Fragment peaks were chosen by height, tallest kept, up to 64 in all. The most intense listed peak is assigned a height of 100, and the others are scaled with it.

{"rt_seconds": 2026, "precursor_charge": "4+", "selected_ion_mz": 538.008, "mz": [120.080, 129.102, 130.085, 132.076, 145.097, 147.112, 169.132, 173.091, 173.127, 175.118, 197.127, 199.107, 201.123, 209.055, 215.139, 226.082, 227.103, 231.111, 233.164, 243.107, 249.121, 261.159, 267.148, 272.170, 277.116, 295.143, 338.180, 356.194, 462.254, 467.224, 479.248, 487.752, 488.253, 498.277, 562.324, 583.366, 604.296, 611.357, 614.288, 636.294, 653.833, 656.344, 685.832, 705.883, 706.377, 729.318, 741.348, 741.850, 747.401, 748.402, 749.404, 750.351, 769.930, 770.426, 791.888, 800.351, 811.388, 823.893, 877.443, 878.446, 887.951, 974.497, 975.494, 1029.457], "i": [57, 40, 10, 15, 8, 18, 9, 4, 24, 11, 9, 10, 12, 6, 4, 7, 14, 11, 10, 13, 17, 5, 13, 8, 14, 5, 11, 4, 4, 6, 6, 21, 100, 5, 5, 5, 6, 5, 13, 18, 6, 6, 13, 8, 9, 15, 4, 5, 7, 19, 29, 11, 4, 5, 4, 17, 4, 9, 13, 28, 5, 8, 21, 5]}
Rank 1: NQLFFEVGGKEESM(+15.99)KFDK - 90%
Chemical formula: C96H145N23O31S | Bonds covered: 8 of 17
Identified fragments: 147.11 [y1] | 1029.46 [y8] | 636.29 [y11(2+)] | 685.83 [y12(2+)] | 750.35 [y13(2+)] | 823.89 [y14(2+)] | 243.11 [b2] | 356.19 [b3] | 878.45 [b7] | 129.10 [y1-18] | 130.09 [y1-17] | 604.30 [y11-64(2+)] | 653.83 [y12-64(2+)] | 741.35 [y13-18(2+)] | 741.85 [y13-17(2+)] | 791.89 [y14-64(2+)] | 226.08 [b2-17] | 338.18 [b3-18] | 120.08 [imm. F]
Probably mixed in: EFADFEYR [z=2] - 175.12 [y1] | 277.12 [b2] | 467.22 [y3] | 614.29 [y4] | 729.32 [y5] | 800.35 [y6]

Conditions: Proteolytic enzyme: trypsin. For these measurements the instrument was Orbitrap Exploris 480 and fragmentation was done by HCD.